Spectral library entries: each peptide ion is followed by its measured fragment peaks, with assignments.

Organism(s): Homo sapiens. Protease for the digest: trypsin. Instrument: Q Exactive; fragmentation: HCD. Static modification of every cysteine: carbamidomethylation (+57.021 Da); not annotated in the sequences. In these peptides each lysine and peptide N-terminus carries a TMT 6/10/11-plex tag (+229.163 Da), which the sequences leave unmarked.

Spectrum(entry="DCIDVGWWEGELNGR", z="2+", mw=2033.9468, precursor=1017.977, mz=np.array([120.0821, 138.0564, 158.0939, 159.0931, 175.1193, 175.1565, 176.1600, 186.1532, 188.1600, 230.1706, 232.1409, 248.1811, 273.2128, 289.2078, 312.1316, 316.1310, 317.2031, 329.1574, 343.2555, 345.1978, 346.1851, 376.2765, 389.1497, 430.2874, 459.2685, 477.2341, 505.2289, 523.3454, 545.3148, 590.3172, 592.8361, 593.3384, 618.3133, 635.3400, 645.3325, 658.3984, 661.3524, 732.3405, 733.3407, 774.3764, 804.4138, 805.4741, 832.4096, 889.4313, 960.4553, 1009.4744, 1027.5382, 1028.5403, 1047.5164, 1075.5107, 1146.5355, 1203.5552, 1261.5846, 1302.6246, 1390.6299, 1417.6521, 1530.7351, 1576.6979, 1690.7684, 1805.7787, 1860.8152, 1876.8237, 1877.8303, 1878.8282]), intensity=np.array([995, 920, 850, 2867, 1494, 454, 511, 535, 1166, 7962, 775, 1080, 1367, 768, 546, 478, 1440, 968, 646, 3635, 646, 1721, 442, 583, 2121, 2331, 3559, 778, 3978, 1650, 867, 1269, 1547, 451, 3458, 1194, 524, 458, 9999, 790, 654, 503, 2286, 3924, 1332, 796, 476, 492, 1453, 2342, 669, 2355, 852, 5147, 622, 1438, 571, 470, 1724, 475, 500, 549, 1072, 2636]), ann=["", "", "y1-17", "imm W", "y1", "", "", "", "", "cleaved tag", "y2", "", "", "", "", "internal WE", "a1", "y3-17", "", "b1", "y3", "", "internal CID", "", "y4", "a2", "b2", "", "", "a3", "", "", "b3", "", "y6", "", "", "", "b4", "y7", "a5", "", "b5", "b6", "y8", "parent-17^2", "", "", "a7", "b7", "y9", "y10", "b8", "y11", "b9", "y12", "y13", "b11", "y14", "", "", "", "", ""])
ID confidence: 99%

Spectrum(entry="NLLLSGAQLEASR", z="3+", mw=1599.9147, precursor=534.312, mz=np.array([133.3358, 145.0611, 145.6985, 146.0706, 158.0923, 175.1190, 183.1131, 186.1532, 186.3363, 200.1032, 215.1387, 216.0980, 223.7316, 225.1233, 230.1700, 230.8976, 240.1348, 243.1343, 245.1243, 257.1245, 262.1513, 264.1353, 275.9218, 285.6946, 316.1613, 316.2179, 333.1876, 334.3267, 343.1849, 344.2132, 376.7478, 429.3025, 444.2207, 457.2972, 462.2300, 490.8592, 542.3887, 570.3816, 575.3163, 600.3550, 650.3768, 655.4728, 683.4661, 686.3464, 703.3745, 739.3757, 742.5021, 752.4885, 770.4999, 774.4077, 809.5080, 827.5236, 831.4328, 908.5775, 918.4641, 1031.5500, 1108.8080, 1469.6298]), intensity=np.array([137, 402, 170, 134, 395, 1575, 303, 171, 158, 367, 286, 313, 178, 255, 878, 186, 253, 196, 449, 285, 984, 192, 190, 514, 384, 257, 2695, 255, 953, 4016, 297, 2644, 259, 9999, 3554, 216, 1050, 7616, 3386, 306, 256, 308, 2927, 1202, 1460, 289, 343, 294, 815, 385, 546, 1991, 1017, 300, 1374, 517, 343, 389]), ann=["", "internal SG", "", "", "y1-17", "y1", "", "", "", "internal AQ", "internal LE-28", "internal SGA", "", "internal LE-18", "cleaved tag", "", "", "internal LE", "y2-17", "internal GAQ", "y2", "", "", "", "y3-17", "a1", "y3", "", "y6-18^2", "b1", "", "a2", "y4-18", "b2", "y4", "", "a3", "b3", "y5", "", "", "a4", "b4", "y6-17", "y6", "", "a5", "b5-18", "b5", "y7", "b6-18", "b6", "y8", "", "y9", "y10", "", ""])
ID confidence: 99%

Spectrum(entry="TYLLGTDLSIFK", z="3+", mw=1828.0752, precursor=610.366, mz=np.array([120.0810, 141.0658, 171.1127, 173.1285, 176.1594, 183.1129, 188.1596, 199.0714, 201.1234, 204.0786, 206.0755, 217.0818, 230.1702, 232.0735, 248.1807, 254.1492, 256.0927, 287.1913, 298.1397, 303.2229, 316.1509, 317.1628, 319.1589, 331.2182, 355.0696, 360.7280, 369.1768, 376.2757, 386.2600, 387.1876, 429.2216, 430.7581, 465.2667, 466.2858, 476.2700, 488.2700, 489.3604, 494.2815, 522.3408, 523.3442, 579.3700, 604.3858, 606.3568, 607.3655, 636.4285, 692.4539, 717.4703, 718.4750, 720.4495, 723.4607, 730.3705, 731.3708, 777.4713, 850.5251, 860.5093, 878.5201, 975.5367, 992.5486, 993.5454, 1061.6003, 1064.6061, 1106.6300, 1175.6522, 1193.6642]), intensity=np.array([681, 760, 218, 1050, 259, 211, 240, 275, 839, 352, 358, 311, 3315, 233, 543, 226, 1226, 217, 575, 329, 232, 223, 220, 1374, 471, 283, 285, 5219, 220, 260, 313, 221, 206, 647, 259, 315, 736, 3896, 472, 9999, 1045, 238, 373, 7826, 1898, 421, 220, 359, 3996, 2352, 339, 426, 1903, 283, 209, 871, 402, 234, 4592, 406, 609, 243, 1310, 243]), ann=["imm F", "", "internal LG", "internal LS-28", "", "internal LS-18", "", "internal TD-18", "internal LS", "", "", "internal TD", "cleaved tag", "", "", "", "", "", "internal DLS-18", "a1", "internal DLS", "", "", "b1", "", "", "", "y1", "", "internal LGTD", "", "", "", "a2", "b2-18", "", "", "b2", "", "y2", "a3", "", "", "b3", "y3", "a4", "", "", "b4", "y4", "", "", "b5", "a6", "b6-18", "b6", "b7-18", "", "b7", "", "", "b8", "b9-18", "b9"])
ID confidence: 99%

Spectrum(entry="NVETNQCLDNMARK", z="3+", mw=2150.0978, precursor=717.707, mz=np.array([136.0755, 173.0920, 175.1190, 188.1597, 230.1509, 230.1703, 240.1338, 248.1803, 258.1447, 288.1554, 312.2037, 316.2180, 327.1666, 331.2171, 344.2128, 345.1768, 354.2466, 368.2438, 376.2757, 415.2861, 416.2386, 418.2473, 424.7525, 440.2512, 443.2810, 447.3118, 458.2398, 463.3074, 473.3287, 474.3322, 491.2437, 572.3238, 586.3873, 618.8237, 626.3711, 646.8445, 653.3539, 673.3726, 675.7081, 681.3865, 691.3649, 712.0303, 725.4429, 787.4148, 790.3963, 808.4432, 831.4687, 848.5002, 854.9211, 855.4225, 897.4235, 904.9511, 915.4742, 946.4959, 952.9698, 963.5253, 980.9497, 988.9865, 997.0016, 997.4949, 1276.6825, 1279.7070, 1303.6150, 1842.8759]), intensity=np.array([410, 1418, 445, 517, 2122, 9999, 357, 930, 1984, 403, 496, 923, 1469, 469, 3360, 1123, 910, 426, 4063, 1113, 876, 379, 5488, 1097, 1771, 533, 351, 1053, 519, 951, 529, 2767, 1163, 362, 361, 936, 2536, 1216, 1346, 826, 351, 1013, 371, 1623, 1071, 389, 928, 1124, 1044, 1285, 984, 383, 1158, 1236, 478, 434, 347, 874, 1736, 3032, 1092, 523, 1308, 367]), ann=["", "", "", "", "", "cleaved tag", "", "", "", "", "", "a1", "", "", "b1", "", "", "", "y1", "a2", "y5-17^2", "", "y5^2", "", "b2", "", "", "", "", "", "", "b3", "y3-17", "y8^2", "", "", "", "b4", "", "", "", "parent-17^3", "", "b5", "y11^2", "", "y5-17", "y5", "y12^2", "y12^2 13C", "", "", "b6", "y6-17", "", "y6", "", "", "", "", "", "", "b9", ""])
ID confidence: 99%

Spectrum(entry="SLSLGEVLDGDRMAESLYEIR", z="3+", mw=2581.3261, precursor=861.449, mz=np.array([120.0810, 136.0758, 158.0924, 167.0815, 169.0606, 172.0714, 175.1190, 183.1127, 187.1077, 212.1031, 215.1031, 215.1390, 228.1342, 229.1181, 230.1701, 248.1808, 283.1038, 288.2030, 310.6897, 317.2027, 319.6947, 333.6921, 343.2547, 359.1702, 376.2761, 390.7134, 400.2756, 402.2909, 413.2508, 424.7448, 430.2877, 433.2583, 447.7575, 496.2571, 501.3235, 504.7690, 517.3187, 526.3348, 529.3184, 540.3066, 554.3032, 554.8047, 578.3478, 634.3271, 638.3832, 666.3777, 687.4253, 720.3510, 758.4158, 780.4197, 816.4659, 915.5372, 945.4742, 980.5055, 1008.5316, 1009.5325, 1111.5435, 1143.6449, 1148.0702, 1152.4973, 1213.6090, 1214.6111, 1274.7327, 1431.8433]), intensity=np.array([2602, 1683, 1345, 839, 836, 903, 4804, 922, 1346, 2217, 878, 964, 1127, 940, 6288, 5512, 1376, 5561, 1037, 1517, 1297, 6152, 1225, 1093, 2024, 9999, 1427, 885, 1211, 1495, 1341, 1003, 1199, 1549, 1766, 7524, 1783, 1712, 8554, 986, 968, 987, 952, 2452, 1492, 2810, 972, 6410, 1176, 1409, 4399, 1667, 1319, 901, 851, 937, 1058, 1548, 1506, 851, 901, 2336, 1016, 828]), ann=["", "imm Y", "y1-17", "", "", "", "y1", "", "", "", "", "", "", "", "cleaved tag", "", "", "y2", "", "b1", "", "", "", "", "", "y6^2", "", "a2", "", "", "b2", "", "", "", "", "", "b3", "", "", "", "", "", "", "y10^2", "", "", "b5", "y12^2", "", "y6", "b6", "b7", "b16^2", "y8", "", "", "y9", "b9", "b19^2", "", "", "", "", ""])
ID confidence: 99%